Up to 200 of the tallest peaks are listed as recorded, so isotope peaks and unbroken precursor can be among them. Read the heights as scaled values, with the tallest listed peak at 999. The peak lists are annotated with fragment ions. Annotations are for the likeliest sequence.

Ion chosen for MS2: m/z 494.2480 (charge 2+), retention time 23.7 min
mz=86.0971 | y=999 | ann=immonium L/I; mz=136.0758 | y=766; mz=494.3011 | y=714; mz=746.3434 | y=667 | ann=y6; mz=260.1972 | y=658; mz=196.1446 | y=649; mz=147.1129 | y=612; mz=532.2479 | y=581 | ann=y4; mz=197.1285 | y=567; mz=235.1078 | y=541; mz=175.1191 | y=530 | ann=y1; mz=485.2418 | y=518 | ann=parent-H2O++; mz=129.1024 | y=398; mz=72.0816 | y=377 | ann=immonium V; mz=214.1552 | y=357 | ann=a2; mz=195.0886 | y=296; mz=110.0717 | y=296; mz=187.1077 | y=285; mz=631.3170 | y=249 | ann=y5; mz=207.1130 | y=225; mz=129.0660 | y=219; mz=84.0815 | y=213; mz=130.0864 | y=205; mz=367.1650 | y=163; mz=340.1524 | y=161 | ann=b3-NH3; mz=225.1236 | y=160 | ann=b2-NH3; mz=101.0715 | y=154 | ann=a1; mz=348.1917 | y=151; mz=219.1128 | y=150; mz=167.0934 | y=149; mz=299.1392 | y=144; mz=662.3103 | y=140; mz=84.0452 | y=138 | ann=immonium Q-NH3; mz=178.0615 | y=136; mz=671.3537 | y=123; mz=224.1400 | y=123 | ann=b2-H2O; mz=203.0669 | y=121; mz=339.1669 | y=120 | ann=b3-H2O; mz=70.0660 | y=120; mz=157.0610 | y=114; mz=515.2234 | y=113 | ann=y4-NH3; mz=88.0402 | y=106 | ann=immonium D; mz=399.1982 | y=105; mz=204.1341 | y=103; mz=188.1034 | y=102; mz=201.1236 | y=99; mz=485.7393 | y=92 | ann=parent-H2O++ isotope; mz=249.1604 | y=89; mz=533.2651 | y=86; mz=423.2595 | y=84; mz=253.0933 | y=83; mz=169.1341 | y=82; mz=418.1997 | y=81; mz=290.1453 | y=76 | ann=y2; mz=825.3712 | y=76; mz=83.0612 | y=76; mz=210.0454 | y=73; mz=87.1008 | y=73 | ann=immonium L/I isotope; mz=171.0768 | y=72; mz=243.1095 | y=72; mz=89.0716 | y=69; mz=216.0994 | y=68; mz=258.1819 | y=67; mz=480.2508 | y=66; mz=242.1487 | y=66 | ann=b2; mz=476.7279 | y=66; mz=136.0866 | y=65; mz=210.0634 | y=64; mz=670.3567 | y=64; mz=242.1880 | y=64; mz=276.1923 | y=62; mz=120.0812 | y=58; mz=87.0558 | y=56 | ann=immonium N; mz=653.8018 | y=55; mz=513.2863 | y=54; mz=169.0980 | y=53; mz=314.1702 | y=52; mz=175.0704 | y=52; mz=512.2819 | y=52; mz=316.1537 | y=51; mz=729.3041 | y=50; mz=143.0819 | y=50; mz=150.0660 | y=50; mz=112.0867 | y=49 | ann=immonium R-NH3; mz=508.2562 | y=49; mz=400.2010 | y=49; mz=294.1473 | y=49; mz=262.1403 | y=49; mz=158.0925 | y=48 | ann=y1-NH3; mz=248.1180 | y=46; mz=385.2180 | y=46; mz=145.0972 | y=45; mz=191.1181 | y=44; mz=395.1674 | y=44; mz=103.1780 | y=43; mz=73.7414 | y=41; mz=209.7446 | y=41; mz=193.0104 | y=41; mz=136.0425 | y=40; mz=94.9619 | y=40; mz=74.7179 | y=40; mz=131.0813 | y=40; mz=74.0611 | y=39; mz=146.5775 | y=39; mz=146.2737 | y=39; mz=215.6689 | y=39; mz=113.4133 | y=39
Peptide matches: {"QIDVNQDR": "very strong"}
PTMs: none | Formula: C39H66N14O16 | Error: +3.4 ppm | Explained intensity: 33% | Bond coverage: 5 of 7 | Precursor neutral mass: 986.481 Da | Residues whose order the peaks leave open: Q1-I2, N5-Q6

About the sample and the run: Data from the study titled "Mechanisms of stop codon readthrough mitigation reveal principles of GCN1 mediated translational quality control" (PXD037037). The study covers Caenorhabditis elegans and Homo sapiens. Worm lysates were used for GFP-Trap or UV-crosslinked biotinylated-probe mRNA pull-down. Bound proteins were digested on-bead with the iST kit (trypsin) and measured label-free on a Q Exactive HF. Cleavage enzyme: trypsin. Tandem mass spectra were obtained on Q Exactive HF by means of HCD fragmentation.